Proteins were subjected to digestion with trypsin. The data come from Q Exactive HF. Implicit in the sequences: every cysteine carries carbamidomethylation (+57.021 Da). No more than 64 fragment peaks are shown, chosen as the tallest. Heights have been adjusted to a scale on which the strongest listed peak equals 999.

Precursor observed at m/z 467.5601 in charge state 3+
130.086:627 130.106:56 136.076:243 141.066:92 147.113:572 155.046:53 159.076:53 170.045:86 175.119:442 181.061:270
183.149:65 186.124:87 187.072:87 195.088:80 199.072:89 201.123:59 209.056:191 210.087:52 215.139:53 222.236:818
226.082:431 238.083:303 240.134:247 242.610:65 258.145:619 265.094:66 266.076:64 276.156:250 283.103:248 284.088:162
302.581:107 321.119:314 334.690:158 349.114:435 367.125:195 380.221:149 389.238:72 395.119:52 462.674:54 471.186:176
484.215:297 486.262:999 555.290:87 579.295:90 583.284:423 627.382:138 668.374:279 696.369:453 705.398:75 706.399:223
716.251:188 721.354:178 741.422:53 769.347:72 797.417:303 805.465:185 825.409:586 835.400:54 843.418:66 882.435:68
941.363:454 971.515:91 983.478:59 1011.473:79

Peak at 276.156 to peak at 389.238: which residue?
The gap is 113.082, which matches leucine or isoleucine (L/I), residue mass 113.084.

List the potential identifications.
1. ENGEPDRDVIEK | 99%

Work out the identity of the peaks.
{"y1-NH3+": 130.086, "y1+": 147.113, "b2-H2O+": 226.082, "y2-H2O+": 258.145, "y2+": 276.156, "b3-H2O+": 283.103, "b3-NH3+": 284.088, "y6++": 380.221, "y3+": 389.238, "internal PDRD": 484.215, "y8++": 486.262, "y10++": 579.295, "internal PDRDV": 583.284, "internal PDRDVI": 696.369, "y6-H2O+": 741.422, "y8+": 971.515}

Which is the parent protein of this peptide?
Vacuolar cation/proton exchanger 4 (KK1_026833, A0A151S9E7), residues 203 to 214.

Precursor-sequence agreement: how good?
The theoretical m/z is 467.5599, which gives an error of +0.4 ppm.

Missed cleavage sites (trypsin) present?
missed=1; after R7.

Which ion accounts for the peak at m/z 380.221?
The m/z 380.221 peak is y6++, meaning the last 6 residues (RDVIEK), charge 2+.